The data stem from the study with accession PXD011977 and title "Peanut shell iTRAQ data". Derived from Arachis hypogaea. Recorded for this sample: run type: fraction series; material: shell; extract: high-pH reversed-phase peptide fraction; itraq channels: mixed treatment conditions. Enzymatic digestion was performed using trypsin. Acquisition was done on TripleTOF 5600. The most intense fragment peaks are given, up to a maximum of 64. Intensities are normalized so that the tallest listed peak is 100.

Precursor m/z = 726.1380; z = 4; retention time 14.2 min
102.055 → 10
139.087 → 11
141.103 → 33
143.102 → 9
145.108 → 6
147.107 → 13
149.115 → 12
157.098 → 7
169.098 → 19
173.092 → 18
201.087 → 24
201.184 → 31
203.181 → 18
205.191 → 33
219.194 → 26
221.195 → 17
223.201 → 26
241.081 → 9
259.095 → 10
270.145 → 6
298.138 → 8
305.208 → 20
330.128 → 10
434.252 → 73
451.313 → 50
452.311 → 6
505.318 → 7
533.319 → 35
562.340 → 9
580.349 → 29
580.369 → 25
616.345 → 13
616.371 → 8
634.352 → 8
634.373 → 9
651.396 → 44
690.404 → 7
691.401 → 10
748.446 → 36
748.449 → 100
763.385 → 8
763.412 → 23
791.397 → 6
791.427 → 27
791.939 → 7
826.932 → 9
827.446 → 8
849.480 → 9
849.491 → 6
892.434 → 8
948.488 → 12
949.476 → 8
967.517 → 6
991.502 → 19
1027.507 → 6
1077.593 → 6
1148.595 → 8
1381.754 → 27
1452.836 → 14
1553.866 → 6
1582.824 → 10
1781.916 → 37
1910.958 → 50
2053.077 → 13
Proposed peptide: [+304.2054]-EVTEEGK[+304.2054]AEAEEAATPAEK[+304.2054]
How sure: confident
Molecular formula: C103[13C]21H205N30[15N]3O45
Precursor mass error: -5.3 ppm
Explained intensity: 64%
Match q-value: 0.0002
Measured neutral mass: 2900.523 Da
Peak labels:
102.055 → 10 immonium E
139.087 → 11 n/a
141.103 → 33 int. PA-CO
143.102 → 9 n/a
145.108 → 6 n/a
147.107 → 13 n/a
149.115 → 12 n/a
157.098 → 7 n/a
169.098 → 19 int. PA
173.092 → 18 int. AT
201.087 → 24 int. AE
201.184 → 31 n/a
203.181 → 18 n/a
205.191 → 33 n/a
219.194 → 26 n/a
221.195 → 17 n/a
223.201 → 26 n/a
241.081 → 9 n/a
259.095 → 10 n/a
270.145 → 6 int. ATP
298.138 → 8 int. PAE
305.208 → 20 cleaved tag
330.128 → 10 int. EAE
434.252 → 73 b1
451.313 → 50 y1
452.311 → 6 n/a
505.318 → 7 a2
533.319 → 35 b2
562.340 → 9 y2-H2O
580.349 → 29 n/a
580.369 → 25 y2
616.345 → 13 n/a
616.371 → 8 b3-H2O
634.352 → 8 n/a
634.373 → 9 b3
651.396 → 44 y3
690.404 → 7 int. EGK[+304.2054]A
691.401 → 10 b7²⁺
748.446 → 36 n/a
748.449 → 100 y4
763.385 → 8 n/a
763.412 → 23 b4
791.397 → 6 n/a
791.427 → 27 b9²⁺
791.939 → 7 n/a
826.932 → 9 b10²⁺
827.446 → 8 n/a
849.480 → 9 n/a
849.491 → 6 y5
892.434 → 8 n/a
948.488 → 12 n/a
949.476 → 8 b6
967.517 → 6 n/a
991.502 → 19 b13²⁺
1027.507 → 6 n/a
1077.593 → 6 n/a
1148.595 → 8 n/a
1381.754 → 27 b7
1452.836 → 14 b8
1553.866 → 6 n/a
1582.824 → 10 n/a
1781.916 → 37 b11
1910.958 → 50 b12
2053.077 → 13 b14